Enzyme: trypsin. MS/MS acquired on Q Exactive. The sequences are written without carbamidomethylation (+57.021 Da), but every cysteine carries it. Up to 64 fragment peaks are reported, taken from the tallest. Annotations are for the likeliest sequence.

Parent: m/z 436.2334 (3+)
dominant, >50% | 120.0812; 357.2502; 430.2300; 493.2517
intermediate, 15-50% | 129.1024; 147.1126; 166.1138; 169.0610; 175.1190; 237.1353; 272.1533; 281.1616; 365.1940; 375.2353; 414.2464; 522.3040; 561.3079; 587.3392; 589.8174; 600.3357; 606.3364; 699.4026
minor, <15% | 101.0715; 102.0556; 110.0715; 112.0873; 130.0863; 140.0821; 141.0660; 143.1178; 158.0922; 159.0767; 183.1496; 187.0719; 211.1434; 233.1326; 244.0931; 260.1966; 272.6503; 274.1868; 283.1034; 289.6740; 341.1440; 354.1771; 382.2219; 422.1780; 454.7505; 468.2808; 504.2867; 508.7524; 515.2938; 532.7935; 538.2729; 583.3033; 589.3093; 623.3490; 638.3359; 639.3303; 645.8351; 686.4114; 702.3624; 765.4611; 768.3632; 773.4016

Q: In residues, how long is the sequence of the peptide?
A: 12 residues in total.

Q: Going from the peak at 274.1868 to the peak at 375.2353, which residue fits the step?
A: Taking the difference yields 101.0485, in agreement with threonine (T), residue mass 101.0477.

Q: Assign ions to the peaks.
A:
y1 +R	175.1190
y2 +V	274.1868
y3 +T	375.2353
y4 +F	522.3040
y5 +T	623.3490
y7++ +RE	454.7505
y8++ +V	504.2867
y9++ +G	532.7935
y10++ +G	561.3079
y11++ +G	589.8174
b2-NH3	169.0610
b4-NH3	283.1034
b6-NH3	538.2729
b8-NH3	768.3632
a1	101.0715
a2	158.0922
precursor-H2O+++	430.2300
imm E	102.0556
imm R-NH3	112.0873
imm F	120.0812

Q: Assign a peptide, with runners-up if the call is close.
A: QGGGVRETFTVR - near certain, 99%
Probable second peptide in the scan: VHQQLVNEPLK, charge 3, m/z 435.58; its peaks: y1 147.1126, b2 237.1353, y2 260.1966, y3 357.2502, b3 365.1940, b4 493.2517, y5 600.3357, b5 606.3364, y6 699.4026